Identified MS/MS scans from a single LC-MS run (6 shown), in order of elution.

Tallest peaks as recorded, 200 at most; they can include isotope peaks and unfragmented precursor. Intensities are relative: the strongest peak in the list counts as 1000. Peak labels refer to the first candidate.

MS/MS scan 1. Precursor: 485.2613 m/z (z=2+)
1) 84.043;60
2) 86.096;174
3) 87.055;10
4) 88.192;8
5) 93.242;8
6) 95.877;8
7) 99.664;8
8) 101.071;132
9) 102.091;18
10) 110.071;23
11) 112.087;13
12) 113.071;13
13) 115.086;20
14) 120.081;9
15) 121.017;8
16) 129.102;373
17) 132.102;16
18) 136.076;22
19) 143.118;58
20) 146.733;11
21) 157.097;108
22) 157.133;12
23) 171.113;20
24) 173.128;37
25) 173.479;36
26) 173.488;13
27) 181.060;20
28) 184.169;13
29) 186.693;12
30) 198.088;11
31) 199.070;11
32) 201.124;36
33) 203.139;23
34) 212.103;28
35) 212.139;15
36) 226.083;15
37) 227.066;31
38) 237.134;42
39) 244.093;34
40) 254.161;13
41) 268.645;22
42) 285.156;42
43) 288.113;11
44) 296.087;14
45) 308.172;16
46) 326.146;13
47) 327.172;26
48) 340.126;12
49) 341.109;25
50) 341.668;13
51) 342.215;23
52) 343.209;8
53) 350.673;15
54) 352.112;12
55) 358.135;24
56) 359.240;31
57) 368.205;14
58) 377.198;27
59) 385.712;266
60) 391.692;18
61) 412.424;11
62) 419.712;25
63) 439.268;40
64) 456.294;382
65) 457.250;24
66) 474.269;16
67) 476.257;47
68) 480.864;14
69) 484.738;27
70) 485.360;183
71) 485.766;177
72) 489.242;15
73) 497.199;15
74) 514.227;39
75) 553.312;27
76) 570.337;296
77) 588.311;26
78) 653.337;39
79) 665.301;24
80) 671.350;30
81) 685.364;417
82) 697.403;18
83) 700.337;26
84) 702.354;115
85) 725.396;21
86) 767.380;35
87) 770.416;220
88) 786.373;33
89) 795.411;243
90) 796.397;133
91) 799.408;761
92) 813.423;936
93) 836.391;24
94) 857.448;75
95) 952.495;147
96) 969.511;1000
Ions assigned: 86.096 L/I immonium, 87.055 N immonium, 101.071 Q immonium, 112.087 R-NH3 immonium, 129.102 a2, 132.102 y1, 157.097 b2, 203.139 y2, 212.103 NP internal, 244.093 QD internal, 254.161 PR internal, 285.156 b3, 342.215 y3-NH3, 358.135 QDN internal, 359.240 y3, 368.205 NPR internal, 419.712 b8^2+, 439.268 y4-NH3, 456.294 y4, 476.257 precursor-H2O^2+, 497.199 b5-NH3, 514.227 b5, 553.312 y5-NH3, 570.337 y5, 685.364 y6, 767.380 b7, 795.411 y7-H2O, 796.397 y7-NH3, 813.423 y7, 969.511 precursor
First choice: GVQDNPRAL (high)
Monoisotopic mass: 968.5039 Da; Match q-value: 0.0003; Order not fixed by the main ion series: G1-V2

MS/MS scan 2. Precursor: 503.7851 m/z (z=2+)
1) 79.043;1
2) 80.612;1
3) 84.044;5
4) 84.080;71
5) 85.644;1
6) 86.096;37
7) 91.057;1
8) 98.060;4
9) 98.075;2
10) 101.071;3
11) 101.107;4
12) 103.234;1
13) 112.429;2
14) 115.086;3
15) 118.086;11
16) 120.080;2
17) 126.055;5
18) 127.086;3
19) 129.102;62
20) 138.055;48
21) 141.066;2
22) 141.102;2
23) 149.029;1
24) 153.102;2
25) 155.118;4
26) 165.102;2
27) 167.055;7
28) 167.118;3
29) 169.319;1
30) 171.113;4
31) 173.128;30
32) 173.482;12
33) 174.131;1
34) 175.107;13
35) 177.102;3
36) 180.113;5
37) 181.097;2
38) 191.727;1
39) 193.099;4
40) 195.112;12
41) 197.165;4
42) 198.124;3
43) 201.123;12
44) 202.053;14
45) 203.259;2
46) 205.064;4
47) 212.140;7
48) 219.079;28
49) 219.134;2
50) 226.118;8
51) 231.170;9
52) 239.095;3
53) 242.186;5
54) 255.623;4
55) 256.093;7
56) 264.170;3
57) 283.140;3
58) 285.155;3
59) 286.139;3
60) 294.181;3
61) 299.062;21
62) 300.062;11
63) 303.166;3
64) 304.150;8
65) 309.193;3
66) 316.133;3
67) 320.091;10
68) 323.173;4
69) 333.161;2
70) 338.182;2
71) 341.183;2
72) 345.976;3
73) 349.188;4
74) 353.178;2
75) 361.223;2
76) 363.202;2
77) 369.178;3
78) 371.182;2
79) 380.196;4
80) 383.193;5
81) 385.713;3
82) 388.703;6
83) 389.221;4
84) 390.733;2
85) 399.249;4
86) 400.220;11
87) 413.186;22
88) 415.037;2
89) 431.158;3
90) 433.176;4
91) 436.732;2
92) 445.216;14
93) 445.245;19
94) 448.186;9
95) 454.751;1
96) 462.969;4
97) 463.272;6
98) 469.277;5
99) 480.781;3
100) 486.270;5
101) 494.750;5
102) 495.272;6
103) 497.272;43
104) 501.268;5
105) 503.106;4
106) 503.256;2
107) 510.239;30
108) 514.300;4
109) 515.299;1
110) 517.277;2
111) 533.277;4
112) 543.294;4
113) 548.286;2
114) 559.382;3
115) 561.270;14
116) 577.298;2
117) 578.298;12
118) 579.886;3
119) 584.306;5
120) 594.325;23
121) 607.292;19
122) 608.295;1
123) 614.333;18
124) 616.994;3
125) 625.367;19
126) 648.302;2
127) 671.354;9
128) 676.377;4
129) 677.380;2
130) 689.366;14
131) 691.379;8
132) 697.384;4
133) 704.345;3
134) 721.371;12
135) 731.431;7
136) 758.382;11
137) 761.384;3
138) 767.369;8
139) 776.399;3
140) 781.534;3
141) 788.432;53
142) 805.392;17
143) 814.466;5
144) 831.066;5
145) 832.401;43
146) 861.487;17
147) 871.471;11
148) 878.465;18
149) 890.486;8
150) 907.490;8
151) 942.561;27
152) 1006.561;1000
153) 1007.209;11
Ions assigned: 84.080 K-NH3 immonium, 86.096 L/I immonium, 101.107 a1, 118.086 y1, 212.140 b2-CH4SO, 231.170 y2, 316.133 b3-NH3, 333.161 b3, 388.703 b7^2+, 431.158 b4-NH3, 436.732 b8-NH3^2+, 445.245 b8^2+, 448.186 b4, 495.272 precursor-NH3^2+, 533.277 a5, 559.382 y5, 561.270 b5, 625.367 b6-CH4SO, 671.354 b6-H2O, 689.366 b6, 731.431 y7, 758.382 b7-H2O, 776.399 b7, 814.466 y8-CH4SO, 871.471 b8-H2O, 878.465 y8, 1006.561 precursor
First choice: KM[Oxidation]GDLKSLV (fairly high)
Monoisotopic mass: 1005.5529 Da; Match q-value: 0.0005; Order not fixed by the main ion series: none
Likely interfering peptide: AM[Oxidation]PPPPPQGV/2 at m/z 503.76, with 175.107 y2, 219.079 b2, 303.166 y3, 400.220 y4, 413.186 b4, 497.272 y5, 510.239 b5, 594.325 y6, 607.292 b6, 691.379 y7, 704.345 b7, 788.432 y8, 832.401 b8

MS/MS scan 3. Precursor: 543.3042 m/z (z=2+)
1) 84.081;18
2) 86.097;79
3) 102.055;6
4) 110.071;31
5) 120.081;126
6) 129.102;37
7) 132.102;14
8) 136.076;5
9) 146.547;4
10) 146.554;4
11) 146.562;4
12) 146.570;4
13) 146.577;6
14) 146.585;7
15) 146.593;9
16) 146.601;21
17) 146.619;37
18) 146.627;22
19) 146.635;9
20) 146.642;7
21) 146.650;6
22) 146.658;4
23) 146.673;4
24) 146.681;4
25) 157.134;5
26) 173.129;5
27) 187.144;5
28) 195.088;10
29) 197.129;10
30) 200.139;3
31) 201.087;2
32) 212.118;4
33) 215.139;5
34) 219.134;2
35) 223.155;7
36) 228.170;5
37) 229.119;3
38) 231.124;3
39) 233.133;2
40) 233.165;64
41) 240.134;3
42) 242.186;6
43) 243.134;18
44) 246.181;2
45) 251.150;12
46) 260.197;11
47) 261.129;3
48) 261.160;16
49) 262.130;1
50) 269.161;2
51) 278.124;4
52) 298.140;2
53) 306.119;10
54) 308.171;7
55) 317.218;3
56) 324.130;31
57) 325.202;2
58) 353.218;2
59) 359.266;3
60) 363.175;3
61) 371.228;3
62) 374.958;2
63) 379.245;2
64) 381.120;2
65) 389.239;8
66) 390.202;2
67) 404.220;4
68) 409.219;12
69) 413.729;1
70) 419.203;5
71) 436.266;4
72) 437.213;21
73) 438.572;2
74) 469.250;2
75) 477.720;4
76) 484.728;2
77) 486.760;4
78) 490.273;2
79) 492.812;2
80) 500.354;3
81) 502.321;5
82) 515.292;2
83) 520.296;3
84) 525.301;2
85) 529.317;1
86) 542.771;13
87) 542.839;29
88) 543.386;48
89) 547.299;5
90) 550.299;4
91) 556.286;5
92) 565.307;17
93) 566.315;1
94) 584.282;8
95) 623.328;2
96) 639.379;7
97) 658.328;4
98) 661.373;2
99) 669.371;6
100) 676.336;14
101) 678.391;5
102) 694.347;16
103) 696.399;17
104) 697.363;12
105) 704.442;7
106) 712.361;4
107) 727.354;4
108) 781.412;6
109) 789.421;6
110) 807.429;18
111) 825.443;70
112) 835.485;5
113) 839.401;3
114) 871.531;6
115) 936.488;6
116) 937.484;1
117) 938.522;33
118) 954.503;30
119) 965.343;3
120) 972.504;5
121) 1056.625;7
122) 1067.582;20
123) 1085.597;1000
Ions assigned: 84.081 K-NH3 immonium, 86.097 L/I immonium, 102.055 E immonium, 110.071 H immonium, 120.081 F immonium, 132.102 y1, 233.165 a2, 243.134 y2-H2O, 261.160 b2, 306.119 EGH-H2O internal, 308.171 GHL internal, 324.130 EGH internal, 371.228 y3-H2O, 379.245 HLK internal, 389.239 y3, 390.202 b3, 404.220 b7-H2O^2+, 436.266 GHLK internal, 437.213 LEGH internal, 502.321 y4, 556.286 a5, 584.282 b5, 639.379 y5, 669.371 a6, 678.391 y6-H2O, 696.399 y6, 697.363 b6, 807.429 y7-H2O, 825.443 y7, 936.488 b8-H2O, 937.484 b8-H2O 13C, 938.522 y8, 954.503 b8, 1085.597 precursor
First choice: FLEGHLKEI (high)
Monoisotopic mass: 1084.5917 Da; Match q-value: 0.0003; Order not fixed by the main ion series: K7-E8

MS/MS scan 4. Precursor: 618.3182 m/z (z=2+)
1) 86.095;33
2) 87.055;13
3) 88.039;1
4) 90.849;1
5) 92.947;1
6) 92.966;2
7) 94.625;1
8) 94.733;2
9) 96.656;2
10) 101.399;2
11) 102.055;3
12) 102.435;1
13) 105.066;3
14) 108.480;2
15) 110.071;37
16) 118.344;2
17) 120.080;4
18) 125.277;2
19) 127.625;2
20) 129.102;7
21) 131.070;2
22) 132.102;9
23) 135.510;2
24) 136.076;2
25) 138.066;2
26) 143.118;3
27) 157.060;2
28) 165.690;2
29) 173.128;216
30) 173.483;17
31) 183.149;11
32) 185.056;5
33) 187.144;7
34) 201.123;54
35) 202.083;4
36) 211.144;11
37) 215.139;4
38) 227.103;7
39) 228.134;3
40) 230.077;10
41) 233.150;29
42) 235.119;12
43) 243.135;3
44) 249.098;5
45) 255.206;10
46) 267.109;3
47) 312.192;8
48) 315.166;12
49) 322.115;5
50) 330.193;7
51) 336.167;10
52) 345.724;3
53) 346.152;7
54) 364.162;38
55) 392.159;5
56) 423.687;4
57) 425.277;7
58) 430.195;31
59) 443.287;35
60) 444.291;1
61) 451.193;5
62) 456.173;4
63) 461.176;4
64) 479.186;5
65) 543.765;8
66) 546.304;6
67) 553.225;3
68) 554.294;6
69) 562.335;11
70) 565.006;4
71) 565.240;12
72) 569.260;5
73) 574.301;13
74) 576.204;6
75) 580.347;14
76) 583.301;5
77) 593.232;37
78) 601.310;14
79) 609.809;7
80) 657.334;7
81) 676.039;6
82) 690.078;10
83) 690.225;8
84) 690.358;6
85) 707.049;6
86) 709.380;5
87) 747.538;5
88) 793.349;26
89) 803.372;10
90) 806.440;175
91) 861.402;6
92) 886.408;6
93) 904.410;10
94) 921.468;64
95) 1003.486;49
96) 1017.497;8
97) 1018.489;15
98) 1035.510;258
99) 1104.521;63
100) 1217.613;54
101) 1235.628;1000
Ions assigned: 86.095 L/I immonium, 87.055 N immonium, 88.039 D immonium, 102.055 E immonium, 110.071 H immonium, 132.102 y1, 173.128 a2, 183.149 PL-CO internal, 201.123 b2, 202.083 ND-CO internal, 211.144 PL internal, 215.139 y2-H2O, 227.103 PE internal, 228.134 IN internal, 230.077 ND internal, 233.150 y2, 235.119 HP internal, 249.098 EH-H2O internal, 267.109 EH internal, 312.192 PLT internal, 315.166 b3, 346.152 PEH-H2O internal, 364.162 PEH internal, 425.277 y4-H2O, 430.195 b4, 443.287 y4, 444.291 y4 13C, 456.173 NDPE internal, 479.186 DPEH internal, 543.765 b10-H2O^2+, 562.335 y5-H2O, 574.301 PEHPL internal, 580.347 y5, 609.809 precursor-NH3^2+, 793.349 b7, 806.440 y7, 921.468 y8, 1003.486 b9, 1017.497 y9-H2O, 1018.489 y9-NH3, 1035.510 y9, 1235.628 precursor
First choice: SINDPEHPLTL (high)
Monoisotopic mass: 1234.6194 Da; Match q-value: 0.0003; Order not fixed by the main ion series: S1-I2, P5-E6, P8-L9

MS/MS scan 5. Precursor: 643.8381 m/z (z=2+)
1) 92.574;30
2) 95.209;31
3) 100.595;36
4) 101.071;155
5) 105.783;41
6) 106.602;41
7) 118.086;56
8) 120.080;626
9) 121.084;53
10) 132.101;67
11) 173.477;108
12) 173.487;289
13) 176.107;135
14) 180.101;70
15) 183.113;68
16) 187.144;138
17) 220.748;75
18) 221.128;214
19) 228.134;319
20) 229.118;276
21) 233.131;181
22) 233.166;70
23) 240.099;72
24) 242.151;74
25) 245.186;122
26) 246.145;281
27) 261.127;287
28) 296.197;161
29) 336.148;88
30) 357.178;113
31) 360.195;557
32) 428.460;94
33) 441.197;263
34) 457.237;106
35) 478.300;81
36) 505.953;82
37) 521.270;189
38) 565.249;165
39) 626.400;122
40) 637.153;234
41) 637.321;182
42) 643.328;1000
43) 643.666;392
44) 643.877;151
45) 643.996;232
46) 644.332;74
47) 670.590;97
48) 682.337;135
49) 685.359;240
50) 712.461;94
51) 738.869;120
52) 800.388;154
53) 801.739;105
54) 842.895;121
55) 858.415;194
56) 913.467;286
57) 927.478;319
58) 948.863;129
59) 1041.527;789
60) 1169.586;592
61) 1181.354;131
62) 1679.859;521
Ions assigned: 101.071 Q immonium, 118.086 y1, 228.134 y2-H2O, 229.118 y2-NH3, 233.131 a2, 246.145 y2, 261.127 b2, 296.197 b3-CH4SO, 357.178 y3-NH3, 360.195 b3, 441.197 PDLD internal, 682.337 PDLDLQ internal, 685.359 b6, 800.388 b7, 913.467 b8, 927.478 y8, 1041.527 b9, 1169.586 b10
First choice: M[Oxidation]IVPDLDLQQV (high)
Monoisotopic mass: 1285.6588 Da; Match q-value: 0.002; Order not fixed by the main ion series: M1-I2, P4-L6

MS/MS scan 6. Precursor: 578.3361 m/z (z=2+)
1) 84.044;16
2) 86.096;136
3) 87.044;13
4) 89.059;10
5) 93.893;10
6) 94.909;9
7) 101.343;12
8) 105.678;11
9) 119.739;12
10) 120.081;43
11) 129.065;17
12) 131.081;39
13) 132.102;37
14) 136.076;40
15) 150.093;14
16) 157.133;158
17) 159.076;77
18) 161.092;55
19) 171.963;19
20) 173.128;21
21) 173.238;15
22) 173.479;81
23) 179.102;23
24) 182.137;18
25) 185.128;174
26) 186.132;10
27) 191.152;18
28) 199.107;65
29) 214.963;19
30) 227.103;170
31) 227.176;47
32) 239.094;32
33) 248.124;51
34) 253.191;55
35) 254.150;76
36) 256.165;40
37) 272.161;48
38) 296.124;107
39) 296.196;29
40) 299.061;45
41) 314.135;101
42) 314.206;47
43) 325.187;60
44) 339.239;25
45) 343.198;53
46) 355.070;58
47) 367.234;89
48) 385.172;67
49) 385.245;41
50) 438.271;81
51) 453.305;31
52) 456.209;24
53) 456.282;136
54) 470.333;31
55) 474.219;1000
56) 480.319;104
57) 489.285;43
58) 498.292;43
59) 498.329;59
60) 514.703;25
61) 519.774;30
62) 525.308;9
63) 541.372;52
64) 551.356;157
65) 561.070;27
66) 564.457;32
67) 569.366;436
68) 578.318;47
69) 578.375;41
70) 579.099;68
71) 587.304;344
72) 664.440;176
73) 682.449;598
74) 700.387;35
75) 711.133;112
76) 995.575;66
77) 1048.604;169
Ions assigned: 84.044 E-H2O immonium, 86.096 L/I immonium, 131.081 AS-CO internal, 157.133 a2, 159.076 AS internal, 161.092 y2, 185.128 b2, 186.132 b2 13C, 199.107 PE-CO internal, 227.103 PE internal, 227.176 LL internal, 248.124 y3, 254.150 LAS-H2O internal, 256.165 b3, 272.161 LAS internal, 296.124 PES-H2O internal, 296.196 SLL-H2O internal, 314.135 PES internal, 314.206 SLL internal, 325.187 b4-H2O, 343.198 b4, 385.172 PESA internal, 385.245 LASL internal, 438.271 b5-H2O, 456.209 y5-H2O, 456.282 b5, 474.219 y5, 541.372 a6, 551.356 b6-H2O, 569.366 b6, 587.304 y6, 664.440 b7-H2O, 682.449 b7, 700.387 y7, 995.575 b10, 1048.604 b11-H2O
First choice: ALASLLLPESAA (high)
Monoisotopic mass: 1154.6547 Da; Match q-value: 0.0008; Order not fixed by the main ion series: A1-L2, P8-E9

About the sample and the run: Organism: Homo sapiens. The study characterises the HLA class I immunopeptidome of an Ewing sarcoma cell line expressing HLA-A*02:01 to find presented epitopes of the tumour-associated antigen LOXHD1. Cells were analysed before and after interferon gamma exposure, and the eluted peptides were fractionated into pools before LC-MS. Recorded for this sample: run type: fraction series; strain: SK-N-MC expressing HLA-A*02:01; material: cells; health: Ewing sarcoma; treatment: untreated; extract: HLA class I peptides (bb7.2 immunoprecipitation); fraction: 1. These are peptides measured without any protease digest. MS instrument: Orbitrap Fusion.